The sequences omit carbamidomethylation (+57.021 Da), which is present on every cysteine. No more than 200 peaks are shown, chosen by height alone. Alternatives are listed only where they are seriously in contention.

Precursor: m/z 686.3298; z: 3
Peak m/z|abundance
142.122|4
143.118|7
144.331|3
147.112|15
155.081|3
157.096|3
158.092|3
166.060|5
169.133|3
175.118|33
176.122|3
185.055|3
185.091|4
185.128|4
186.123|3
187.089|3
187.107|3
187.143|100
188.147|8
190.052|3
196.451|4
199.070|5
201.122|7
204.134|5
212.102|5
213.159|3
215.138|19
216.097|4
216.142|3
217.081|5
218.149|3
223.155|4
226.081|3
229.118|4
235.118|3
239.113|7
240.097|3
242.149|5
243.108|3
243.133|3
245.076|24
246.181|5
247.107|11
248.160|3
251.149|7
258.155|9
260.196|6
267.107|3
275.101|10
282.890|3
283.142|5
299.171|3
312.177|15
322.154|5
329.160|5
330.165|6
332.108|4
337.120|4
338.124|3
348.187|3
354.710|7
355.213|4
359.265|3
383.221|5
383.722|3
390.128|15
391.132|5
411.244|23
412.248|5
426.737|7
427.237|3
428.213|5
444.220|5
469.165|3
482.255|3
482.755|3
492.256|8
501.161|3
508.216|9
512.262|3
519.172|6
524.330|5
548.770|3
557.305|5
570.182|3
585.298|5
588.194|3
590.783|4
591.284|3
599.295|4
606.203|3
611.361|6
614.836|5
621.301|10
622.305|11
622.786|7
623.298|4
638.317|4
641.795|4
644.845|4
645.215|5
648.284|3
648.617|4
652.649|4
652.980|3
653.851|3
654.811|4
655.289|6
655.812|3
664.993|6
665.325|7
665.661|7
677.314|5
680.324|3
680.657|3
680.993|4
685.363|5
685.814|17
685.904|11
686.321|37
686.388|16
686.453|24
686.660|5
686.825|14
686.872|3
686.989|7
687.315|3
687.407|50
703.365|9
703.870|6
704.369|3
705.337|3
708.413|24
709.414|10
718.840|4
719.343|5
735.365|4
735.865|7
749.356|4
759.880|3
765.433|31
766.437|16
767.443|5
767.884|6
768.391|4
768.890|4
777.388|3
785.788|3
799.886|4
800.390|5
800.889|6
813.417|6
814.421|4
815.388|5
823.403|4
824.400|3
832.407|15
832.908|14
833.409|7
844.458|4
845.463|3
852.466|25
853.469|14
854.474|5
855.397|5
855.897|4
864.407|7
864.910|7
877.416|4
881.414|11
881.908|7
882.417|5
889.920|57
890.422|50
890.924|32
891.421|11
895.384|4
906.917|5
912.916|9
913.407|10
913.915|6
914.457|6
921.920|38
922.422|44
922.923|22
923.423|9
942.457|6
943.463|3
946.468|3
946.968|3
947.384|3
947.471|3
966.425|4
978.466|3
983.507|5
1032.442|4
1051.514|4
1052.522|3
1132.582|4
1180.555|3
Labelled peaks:
y1: 175.118
y2: 322.154
y4: 508.216
y5: 621.301
y6: 749.356
y7: 877.416
y12(2+): 735.365
y13(2+): 799.886
y14(2+): 864.407
y15(2+): 921.920
y16(2+): 978.466
y16(3+): 652.649
b2: 215.138
b3: 330.165
b7: 815.388
b8: 914.457
b9: 1051.514
b10: 1180.555
b10(2+): 590.783
b11(2+): 654.811
b12(2+): 718.840
y1-17: 158.092
y2-64: 258.155
y4-64: 444.220
y5-64: 557.305
y6-64: 685.363
y7-64: 813.417
y8-64: 942.457
y12-64(2+): 703.365
y13-64(2+): 767.884
y14-64(2+): 832.407
y14-18(2+): 855.397
y15-64(2+): 889.920
y15-18(2+): 912.916
y16-64(2+): 946.468
a2: 187.143
prec-64(3+): 664.993
prec-18(3+): 680.324
int. QLG: 299.171
int. QLGE: 428.213
y1 13C: 176.122
a2 13C: 188.147
b2 13C: 216.142
b10(2+) 13C: 591.284
y16(3+) 13C: 652.980
prec-64(3+) 13C: 665.325
prec-64(3+) 13C2: 665.661
prec-18(3+) 13C: 680.657
prec-18(3+) 13C2: 680.993
y12-64(2+) 13C: 703.870
y12-64(2+) 13C2: 704.369
b12(2+) 13C: 719.343
y12(2+) 13C: 735.865
y13-64(2+) 13C: 768.391
y13-64(2+) 13C2: 768.890
y13(2+) 13C: 800.390
y13(2+) 13C2: 800.889
y7-64 13C: 814.421
y14-64(2+) 13C: 832.908
y14-64(2+) 13C2: 833.409
y14-18(2+) 13C: 855.897
y14(2+) 13C: 864.910
y15-64(2+) 13C: 890.422
y15-64(2+) 13C2: 890.924
y15-64(2+) 13C3: 891.421
y15(2+) 13C: 922.422
y15(2+) 13C2: 922.923
y15(2+) 13C3: 923.423
y8-64 13C: 943.463
y16-64(2+) 13C: 946.968
y16-64(2+) 13C2: 947.471
b9 13C: 1052.522
Best match: TLDEEARVHEQQLGEM(ox)R (very high, 99%)
Molecular formula: C83H137N27O32S
Precursor mass error: +1.6 ppm
Intensity explained: 46%
Cleavages seen: 14 of 16
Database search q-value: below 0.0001
Neutral mass: 2055.968 Da
Order not shown by the fragments: A6-R7, G14-E15

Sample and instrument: The material is from Sparus aurata. Experimental condition: material: skin mucus; treatment: hypoxia. Proteins were cut into peptides with trypsin. Data were collected on Q Exactive.